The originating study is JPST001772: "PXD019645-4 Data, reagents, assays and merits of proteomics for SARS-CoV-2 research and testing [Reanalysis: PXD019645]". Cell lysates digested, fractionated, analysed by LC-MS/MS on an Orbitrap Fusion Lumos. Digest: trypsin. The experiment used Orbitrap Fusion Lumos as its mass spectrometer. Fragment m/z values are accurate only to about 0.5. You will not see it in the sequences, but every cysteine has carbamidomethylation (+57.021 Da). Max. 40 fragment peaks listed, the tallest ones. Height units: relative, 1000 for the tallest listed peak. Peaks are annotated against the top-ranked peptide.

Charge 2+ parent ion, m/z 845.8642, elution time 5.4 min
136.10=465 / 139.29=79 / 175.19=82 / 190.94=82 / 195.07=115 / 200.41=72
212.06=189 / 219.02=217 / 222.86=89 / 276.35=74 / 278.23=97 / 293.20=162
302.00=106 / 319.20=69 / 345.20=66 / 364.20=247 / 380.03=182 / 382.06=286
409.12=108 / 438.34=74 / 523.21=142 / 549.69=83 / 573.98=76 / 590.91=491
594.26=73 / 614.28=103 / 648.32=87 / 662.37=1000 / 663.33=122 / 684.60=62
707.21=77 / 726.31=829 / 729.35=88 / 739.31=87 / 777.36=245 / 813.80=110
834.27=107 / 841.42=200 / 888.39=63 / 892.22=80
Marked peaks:
- 175.19: y1 +R
- 409.12: y3 +SM(+15.99)
- 726.31: y6 +PYG
- 841.42: y7 +D
- 590.91: y10^2+ +PNK
- 219.02: b2 +MS
- 382.06: b3 +Y
- 364.20: b3-H2O
- 190.94: a2
- 136.10: immonium Y
Best match: MSYEPNKDPYGSM(+15.99)R
Probability correct: 0.99
Mods: oxidation on M13
Mass error: +0.7 ppm
Explained intensity: 43%
Precursor neutral mass: 1689.714 Da